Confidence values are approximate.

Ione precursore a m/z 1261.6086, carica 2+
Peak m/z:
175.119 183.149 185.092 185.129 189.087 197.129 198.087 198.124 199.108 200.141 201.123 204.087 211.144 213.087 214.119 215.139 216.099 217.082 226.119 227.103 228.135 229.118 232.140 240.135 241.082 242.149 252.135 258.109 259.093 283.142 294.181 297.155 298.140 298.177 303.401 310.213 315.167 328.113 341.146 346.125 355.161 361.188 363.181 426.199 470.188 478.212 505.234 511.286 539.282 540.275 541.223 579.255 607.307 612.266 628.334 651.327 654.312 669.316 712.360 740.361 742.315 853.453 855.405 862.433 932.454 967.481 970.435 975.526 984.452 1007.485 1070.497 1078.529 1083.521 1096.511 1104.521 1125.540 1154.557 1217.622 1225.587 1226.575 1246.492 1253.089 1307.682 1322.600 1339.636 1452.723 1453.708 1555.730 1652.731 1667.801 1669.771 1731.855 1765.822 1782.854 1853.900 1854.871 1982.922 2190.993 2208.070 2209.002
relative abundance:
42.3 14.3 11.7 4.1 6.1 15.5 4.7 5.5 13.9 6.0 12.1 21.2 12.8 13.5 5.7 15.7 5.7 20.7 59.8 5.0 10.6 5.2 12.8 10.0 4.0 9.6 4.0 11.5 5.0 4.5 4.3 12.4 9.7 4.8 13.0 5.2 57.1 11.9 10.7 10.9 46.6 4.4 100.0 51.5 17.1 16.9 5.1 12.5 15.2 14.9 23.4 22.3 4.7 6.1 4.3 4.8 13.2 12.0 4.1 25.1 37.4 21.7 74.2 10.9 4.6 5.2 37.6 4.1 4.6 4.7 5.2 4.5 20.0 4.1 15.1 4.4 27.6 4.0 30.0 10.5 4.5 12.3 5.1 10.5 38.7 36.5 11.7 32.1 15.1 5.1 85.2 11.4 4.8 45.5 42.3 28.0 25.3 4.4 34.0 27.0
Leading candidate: KADPQEAINCLNAAIDIYTDMGR 0.99
Calculated mass: 2521.1941 Da
Error: +3.4 ppm
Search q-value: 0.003
From protein: NSF attachment protein beta (NAPB, A0ABI7VX53)
Residues: 94-116
Species: Felis catus
Order not shown by the fragments: K1-A2, P4-Q5
Marked peaks: 363.181: y3, 1669.771: y15, 855.405: y7, 226.119: internal PQ, 315.167: b3, 426.199: internal PQEA, 355.161: internal PQE, 1782.854: y16, 175.119: y1, 1853.900: y17, 1339.636: y12, 970.435: y8, 742.315: y6, 1452.723: y13, 2208.070: y20, 1555.730: y14, 1225.587: y11, 1154.557: y10, 1982.922: y18, 740.361: b7, 579.255: y5, 853.453: b8, 217.082: internal TD, 1083.521: y9, 470.188: internal DPQE, 478.212: y4, 539.282: internal PQEAI, 1104.521: y20++, 1652.731: y15-NH3, 540.275: b5, 213.087: internal DP, 232.140: y2, 297.155: b3-H2O, 1253.089: precursor-NH3++, 201.123: internal ID-CO, 669.316: b6, 185.092: internal DP-CO, 258.109: internal QE, 341.146: internal DPQ, 228.135: internal IN, 1322.600: y12-NH3, 298.140: b3-NH3, 189.087: internal TD-CO, 200.141: b2, 198.124: internal PQ-CO, 967.481: b9, 229.118: internal ID, 1070.497: b10, 1667.801: b16, 1765.822: y16-NH3, 2190.993: y20-NH3, 185.129: internal AI, 712.360: a7

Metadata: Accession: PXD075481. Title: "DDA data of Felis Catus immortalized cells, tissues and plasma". Organism of origin: Felis catus. Sample conditions: material: brain tissue; health: healthy. The protein sample was treated with trypsin for digestion. Spectra were acquired by HCD fragmentation; the instrument was Q Exactive HF.